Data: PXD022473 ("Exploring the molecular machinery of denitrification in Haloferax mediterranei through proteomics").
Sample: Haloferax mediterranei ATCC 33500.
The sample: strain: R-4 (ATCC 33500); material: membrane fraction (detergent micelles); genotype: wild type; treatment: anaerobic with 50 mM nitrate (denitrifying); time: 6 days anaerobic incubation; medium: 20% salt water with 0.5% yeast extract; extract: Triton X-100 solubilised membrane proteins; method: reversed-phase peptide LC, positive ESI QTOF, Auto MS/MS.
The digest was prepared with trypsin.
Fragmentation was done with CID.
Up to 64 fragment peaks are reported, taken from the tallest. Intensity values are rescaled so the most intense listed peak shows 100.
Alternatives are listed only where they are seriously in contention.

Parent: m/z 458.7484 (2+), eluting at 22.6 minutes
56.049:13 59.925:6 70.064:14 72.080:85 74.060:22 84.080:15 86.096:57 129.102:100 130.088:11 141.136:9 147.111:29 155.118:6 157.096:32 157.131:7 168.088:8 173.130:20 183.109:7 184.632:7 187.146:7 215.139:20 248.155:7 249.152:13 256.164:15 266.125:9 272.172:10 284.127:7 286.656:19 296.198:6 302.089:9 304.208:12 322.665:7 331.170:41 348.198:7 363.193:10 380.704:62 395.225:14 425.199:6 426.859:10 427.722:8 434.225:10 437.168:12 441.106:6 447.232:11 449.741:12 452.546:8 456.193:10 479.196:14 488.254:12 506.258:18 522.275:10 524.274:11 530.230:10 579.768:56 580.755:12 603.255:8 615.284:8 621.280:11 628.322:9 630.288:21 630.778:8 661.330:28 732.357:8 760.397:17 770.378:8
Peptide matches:
* GVVHEFTK (confidence 99%)
Modified residues: none; Precursor mass error: +0.9 ppm; Bonds covered: 5 of 7; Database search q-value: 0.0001; Source protein: Large ribosomal subunit protein eL20 (rplX, I3R0W1); Species: Haloferax mediterranei; Residues whose order the peaks leave open: G1-V2, F6-T7
Assignments: Imm-V 72.080; Imm-T 74.060; Imm-K-NH3 84.080; a2 129.102; y1-NH3 130.088; y1 147.111; b2 157.096; b3 256.164; y5^2 331.170; y6^2 380.704; y3 395.225; precursor-H2O^2 449.741; y4-H2O 506.258; b5 522.275; y4 524.274; y5 661.330; y6 760.397; b7 770.378